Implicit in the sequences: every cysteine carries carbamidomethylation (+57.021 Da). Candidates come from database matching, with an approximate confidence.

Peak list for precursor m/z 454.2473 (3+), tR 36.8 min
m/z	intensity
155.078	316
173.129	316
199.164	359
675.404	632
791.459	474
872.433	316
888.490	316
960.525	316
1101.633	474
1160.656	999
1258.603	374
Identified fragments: 675.404 y5, 960.525 y8, 1160.656 y10
Proposed peptides:
1. AESLAVDWVSRK | fairly high, 90%
Modifications: none | Bonds covered: 3 of 11 | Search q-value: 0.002 | Source protein: Low-density lipoprotein receptor-related protein 2 (Lrp2, A2ARV4) | Residues: 3274-3285 | Protein's organism: Mus musculus | Order not fixed by the main ion series: A1-E2, S3-L4, A5-D7, W8-K12

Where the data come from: Origin (species): Mus musculus. Liver and kidney membrane fractions (crude and plasma membrane), digested and analysed on a TripleTOF 5600 in information-dependent acquisition mode. Recorded for this sample: material: kidney. The peptides come from proteins digested with trypsin. The instrument was TripleTOF 5600.